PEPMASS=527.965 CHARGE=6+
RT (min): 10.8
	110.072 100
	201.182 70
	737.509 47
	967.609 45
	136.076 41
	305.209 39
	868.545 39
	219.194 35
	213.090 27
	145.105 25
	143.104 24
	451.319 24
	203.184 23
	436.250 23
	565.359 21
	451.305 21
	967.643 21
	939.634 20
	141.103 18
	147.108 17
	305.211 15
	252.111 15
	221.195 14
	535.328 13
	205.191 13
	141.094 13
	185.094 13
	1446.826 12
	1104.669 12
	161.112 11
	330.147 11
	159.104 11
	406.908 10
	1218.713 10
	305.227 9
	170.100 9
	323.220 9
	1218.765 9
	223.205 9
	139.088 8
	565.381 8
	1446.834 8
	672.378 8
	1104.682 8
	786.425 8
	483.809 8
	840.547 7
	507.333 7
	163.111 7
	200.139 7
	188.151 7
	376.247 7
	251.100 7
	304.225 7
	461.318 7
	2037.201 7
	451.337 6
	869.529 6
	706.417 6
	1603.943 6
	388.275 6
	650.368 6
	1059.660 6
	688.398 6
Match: [iTRAQ8plex]-K[iTRAQ8plex]MVHNIDASK[iTRAQ8plex]PDYSVNK[iTRAQ8plex] (99%)
Modified residues: an iTRAQ 8-plex tag on the N-terminus, an iTRAQ 8-plex tag on K1, an iTRAQ 8-plex tag on K10 and an iTRAQ 8-plex tag on K17
Chemical formula: C112[13C]28H232N36[15N]4O39S
Calculated monoisotopic mass: 3161.7942 Da
Organism: Arachis hypogaea
Neutral mass: 3161.746 Da
Order not shown by the fragments: I6-D7, A8-K10, P11-V15
Peak annotations:
	110.072 100 = Imm-H
	201.182 70 = unknown
	737.509 47 = b1
	967.609 45 = b3
	136.076 41 = Imm-Y
	305.209 39 = unknown
	868.545 39 = b2
	219.194 35 = unknown
	213.090 27 = unknown
	145.105 25 = unknown
	143.104 24 = unknown
	451.319 24 = y1
	203.184 23 = unknown
	436.250 23 = unknown
	565.359 21 = y2
	451.305 21 = unknown
	967.643 21 = unknown
	939.634 20 = a3
	141.103 18 = unknown
	147.108 17 = unknown
	305.211 15 = cleaved tag
	252.111 15 = unknown
	221.195 14 = unknown
	535.328 13 = unknown
	205.191 13 = unknown
	141.094 13 = unknown
	185.094 13 = unknown
	1446.826 12 = unknown
	1104.669 12 = unknown
	161.112 11 = unknown
	330.147 11 = unknown
	159.104 11 = unknown
	406.908 10 = b5+++
	1218.713 10 = b5
	305.227 9 = unknown
	170.100 9 = unknown
	323.220 9 = unknown
	1218.765 9 = unknown
	223.205 9 = unknown
	139.088 8 = unknown
	565.381 8 = unknown
	1446.834 8 = b7
	672.378 8 = unknown
	1104.682 8 = b4
	786.425 8 = unknown
	483.809 8 = unknown
	840.547 7 = a2
	507.333 7 = unknown
	163.111 7 = unknown
	200.139 7 = unknown
	188.151 7 = unknown
	376.247 7 = unknown
	251.100 7 = unknown
	304.225 7 = unknown
	461.318 7 = unknown
	2037.201 7 = b10
	451.337 6 = unknown
	869.529 6 = unknown
	706.417 6 = unknown
	1603.943 6 = unknown
	388.275 6 = unknown
	650.368 6 = unknown
	1059.660 6 = unknown
	688.398 6 = unknown

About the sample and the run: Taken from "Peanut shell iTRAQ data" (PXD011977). Taxonomy: Arachis hypogaea. The digest was prepared with trypsin. Instrument for these spectra: TripleTOF 5600.